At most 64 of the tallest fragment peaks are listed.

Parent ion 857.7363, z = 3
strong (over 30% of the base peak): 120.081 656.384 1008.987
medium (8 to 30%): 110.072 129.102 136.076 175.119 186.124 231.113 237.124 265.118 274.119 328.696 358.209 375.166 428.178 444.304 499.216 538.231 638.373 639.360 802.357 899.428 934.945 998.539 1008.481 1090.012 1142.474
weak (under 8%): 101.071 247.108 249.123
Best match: GSFTYFAPSNEAWDNLDPDIRR [90%]
Modified residues: none | Theoretical neutral mass: 2570.1826 Da | Share of listed intensity explained: 88% | Backbone bonds with an ion: 8 of 21 | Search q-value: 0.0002 | From protein: Periostin (POSTN, F6Y0G5) | Measured neutral mass: 2570.187 Da | Order not shown by the fragments: G1-T4, P8-D14, N15-D17, P18-D19, I20-R21
Peak labels: y1 (175.12), y3 (444.30), y5 (656.38), y5++ (328.70), y8 (998.54), y15++ (899.43), y16++ (934.95), y17++ (1008.48), y18++ (1090.01), y5-H2O (638.37), y5-NH3 (639.36), b3-H2O (274.12), b4-H2O (375.17), b5-H2O (538.23), internal FT-H2O (231.11), internal TY-CO (237.12), internal TY-H2O (247.11), internal FT (249.12), internal TY (265.12), internal PSNE (428.18), internal SFTY (499.22), immonium F (120.08), immonium Y (136.08), y17++ 13C (1008.99)

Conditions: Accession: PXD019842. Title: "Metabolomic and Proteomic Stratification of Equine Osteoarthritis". Sample from Equus caballus. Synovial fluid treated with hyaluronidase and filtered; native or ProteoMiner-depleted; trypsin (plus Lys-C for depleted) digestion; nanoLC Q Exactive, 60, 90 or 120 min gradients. The sample: material: synovial fluid; extract: ProteoMiner depleted. Digestion protease: trypsin. The experiment used Q Exactive as its mass spectrometer.